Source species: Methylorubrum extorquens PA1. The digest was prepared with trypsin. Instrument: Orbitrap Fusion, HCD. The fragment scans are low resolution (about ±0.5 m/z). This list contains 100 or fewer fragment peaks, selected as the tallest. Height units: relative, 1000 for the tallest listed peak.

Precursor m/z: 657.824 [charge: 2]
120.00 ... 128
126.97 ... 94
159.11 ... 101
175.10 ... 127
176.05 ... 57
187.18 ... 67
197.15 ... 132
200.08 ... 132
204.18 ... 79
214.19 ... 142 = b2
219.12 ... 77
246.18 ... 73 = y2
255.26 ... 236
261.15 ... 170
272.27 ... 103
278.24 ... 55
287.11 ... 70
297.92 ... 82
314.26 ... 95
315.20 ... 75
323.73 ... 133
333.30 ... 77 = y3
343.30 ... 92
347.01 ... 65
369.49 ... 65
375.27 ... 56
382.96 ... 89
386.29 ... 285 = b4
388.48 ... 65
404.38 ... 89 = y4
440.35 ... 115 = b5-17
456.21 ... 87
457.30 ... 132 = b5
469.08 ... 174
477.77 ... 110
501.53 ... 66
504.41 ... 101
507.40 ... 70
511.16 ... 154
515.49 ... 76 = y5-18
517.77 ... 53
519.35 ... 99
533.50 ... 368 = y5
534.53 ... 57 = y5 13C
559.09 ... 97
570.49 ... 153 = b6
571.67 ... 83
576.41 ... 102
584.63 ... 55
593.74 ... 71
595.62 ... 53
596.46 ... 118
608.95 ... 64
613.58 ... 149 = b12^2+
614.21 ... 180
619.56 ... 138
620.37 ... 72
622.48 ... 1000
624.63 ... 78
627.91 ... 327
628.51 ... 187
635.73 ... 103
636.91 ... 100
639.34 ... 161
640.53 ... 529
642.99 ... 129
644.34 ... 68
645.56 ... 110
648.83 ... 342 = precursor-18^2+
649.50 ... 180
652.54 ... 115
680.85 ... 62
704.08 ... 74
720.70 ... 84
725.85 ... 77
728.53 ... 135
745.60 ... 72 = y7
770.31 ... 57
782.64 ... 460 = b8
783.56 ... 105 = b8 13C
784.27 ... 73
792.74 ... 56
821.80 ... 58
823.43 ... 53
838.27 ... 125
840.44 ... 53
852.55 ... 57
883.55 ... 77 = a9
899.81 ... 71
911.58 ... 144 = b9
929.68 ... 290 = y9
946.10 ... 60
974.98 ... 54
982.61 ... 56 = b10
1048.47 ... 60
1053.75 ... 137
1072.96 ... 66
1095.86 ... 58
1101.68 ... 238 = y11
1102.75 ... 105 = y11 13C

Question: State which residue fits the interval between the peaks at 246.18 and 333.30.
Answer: Measured gap 87.12 versus residue mass 87.03: a match to serine (S).

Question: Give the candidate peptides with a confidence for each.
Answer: GRGDALPDEASRA (confidence 99%)

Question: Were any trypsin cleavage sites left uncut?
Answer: Yes, 2: after R2 and R12.

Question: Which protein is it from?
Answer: Putative transcriptional regulator, Fur family zinc uptake regulator ZUR (TK0001_5128, A0A2N9AWN1), residues 185 to 197.